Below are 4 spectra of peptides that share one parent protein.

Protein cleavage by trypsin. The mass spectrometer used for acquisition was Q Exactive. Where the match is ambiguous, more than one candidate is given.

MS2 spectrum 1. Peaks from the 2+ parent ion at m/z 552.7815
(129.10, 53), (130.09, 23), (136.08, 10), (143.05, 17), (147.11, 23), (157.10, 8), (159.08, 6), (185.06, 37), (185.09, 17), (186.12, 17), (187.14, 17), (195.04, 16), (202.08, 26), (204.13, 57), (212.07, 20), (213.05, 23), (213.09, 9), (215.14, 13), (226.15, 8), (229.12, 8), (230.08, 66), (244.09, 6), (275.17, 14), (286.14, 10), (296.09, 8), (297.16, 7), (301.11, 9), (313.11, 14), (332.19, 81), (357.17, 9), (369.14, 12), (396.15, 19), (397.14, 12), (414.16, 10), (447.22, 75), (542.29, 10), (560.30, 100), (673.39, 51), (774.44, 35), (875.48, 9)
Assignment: DNTTIIDGAGK, probability 99%
Peak assignments: y1-H2O+ (129.10), y1-NH3+ (130.09), y1+ (147.11), y2-H2O+ (186.12), internal TI-CO (187.14), a2+ (202.08), y2+ (204.13), b2-H2O+ (212.07), b2-NH3+ (213.05), internal TI (215.14), internal ID (229.12), b2+ (230.08), internal DGA (244.09), y3+ (275.17), internal IDG (286.14), internal DGAG (301.11), b3-H2O+ (313.11), y4+ (332.19), internal IDGA (357.17), b4-H2O+ (414.16), y5+ (447.22), y6-H2O+ (542.29), y6+ (560.30), y7+ (673.39), y8+ (774.44), y9+ (875.48)

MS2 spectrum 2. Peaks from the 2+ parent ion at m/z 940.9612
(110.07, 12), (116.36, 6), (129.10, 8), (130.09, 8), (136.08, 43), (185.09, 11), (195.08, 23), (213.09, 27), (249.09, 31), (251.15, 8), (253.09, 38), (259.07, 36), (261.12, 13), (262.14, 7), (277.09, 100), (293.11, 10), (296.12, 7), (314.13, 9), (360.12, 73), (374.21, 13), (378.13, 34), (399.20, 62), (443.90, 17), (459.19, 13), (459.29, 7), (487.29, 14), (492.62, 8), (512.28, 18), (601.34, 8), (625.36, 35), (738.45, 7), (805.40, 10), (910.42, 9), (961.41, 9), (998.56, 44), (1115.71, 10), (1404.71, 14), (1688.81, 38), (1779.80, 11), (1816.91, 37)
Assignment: M(ox)ETVYENPYILIHDK, probability 99%
Peak assignments: immonium H (110.07), y1-H2O+ (129.10), y1-NH3+ (130.09), immonium Y (136.08), b2-CH4SO+ (213.09), a2+ (249.09), internal IH (251.15), internal HD (253.09), b2-H2O+ (259.07), internal PY (261.12), y2+ (262.14), b2+ (277.09), internal YE (293.11), b3-CH4SO+ (314.13), b3-H2O+ (360.12), internal PYI (374.21), b3+ (378.13), y3+ (399.20), b4-H2O+ (459.19), internal PYIL (487.29), y4+ (512.28), y5+ (625.36), y6+ (738.45), y8+ (998.56), y11+ (1404.71)

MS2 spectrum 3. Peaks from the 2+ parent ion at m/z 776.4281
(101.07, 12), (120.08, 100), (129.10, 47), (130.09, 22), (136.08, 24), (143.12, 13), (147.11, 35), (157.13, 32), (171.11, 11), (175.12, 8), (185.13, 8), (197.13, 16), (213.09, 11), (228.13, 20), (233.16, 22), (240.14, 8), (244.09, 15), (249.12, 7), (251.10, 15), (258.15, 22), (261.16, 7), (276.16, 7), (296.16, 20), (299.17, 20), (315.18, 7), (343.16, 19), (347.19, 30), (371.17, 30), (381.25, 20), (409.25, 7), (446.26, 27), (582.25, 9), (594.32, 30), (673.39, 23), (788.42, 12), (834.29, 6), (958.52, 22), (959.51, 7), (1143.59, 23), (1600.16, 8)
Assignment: (pyro)-QIAINAGLDGAVVAEK, probability 99%
Peak assignments: immonium Q (101.07), y1-H2O+ (129.10), y1-NH3+ (130.09), y1+ (147.11), a2+ (197.13), internal GAV (228.13), internal DGA (244.09), y2-H2O+ (258.15), y2+ (276.16), b3+ (296.16), internal AIN (299.17), internal GLDG (343.16), y3+ (347.19), a4+ (381.25), b4+ (409.25), y4+ (446.26), b6+ (594.32), y7+ (673.39), y8+ (788.42), y10+ (958.52), y12+ (1143.59)

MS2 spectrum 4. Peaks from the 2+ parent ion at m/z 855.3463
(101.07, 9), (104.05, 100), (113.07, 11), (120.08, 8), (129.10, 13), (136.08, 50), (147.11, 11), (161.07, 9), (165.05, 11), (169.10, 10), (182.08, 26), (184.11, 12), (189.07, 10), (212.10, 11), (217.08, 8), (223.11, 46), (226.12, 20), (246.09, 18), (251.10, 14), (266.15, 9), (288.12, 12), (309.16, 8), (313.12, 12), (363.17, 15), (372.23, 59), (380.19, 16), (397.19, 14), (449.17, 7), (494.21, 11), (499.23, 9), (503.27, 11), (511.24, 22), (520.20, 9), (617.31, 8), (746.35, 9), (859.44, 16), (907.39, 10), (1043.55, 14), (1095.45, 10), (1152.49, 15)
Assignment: NPPAMPSPDMGGMGGMY, probability 99%
Peak assignments: immonium M (104.05), immonium Y (136.08), internal MG-CO (161.07), internal PA (169.10), y1+ (182.08), a2+ (184.11), internal MG (189.07), b2+ (212.10), internal MGG (246.09), internal PPA (266.15), b3+ (309.16), y2+ (313.12), b4-NH3+ (363.17), b4+ (380.19), internal PPAM (397.19), b5-NH3+ (494.21), b5+ (511.24), b9+ (907.39), b11+ (1095.45), b12+ (1152.49)

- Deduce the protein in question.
  Chaperonin GroEL (groL, A0A0B7GQ81, Treponema phagedenis).

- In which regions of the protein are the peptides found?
  METVYENPYILIHDK (210-224), DNTTIIDGAGK (327-337), QIAINAGLDGAVVAEK (454-469), NPPAMPSPDMGGMGGMY (528-544).

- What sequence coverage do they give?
  59 of 544 amino acid residues (11%).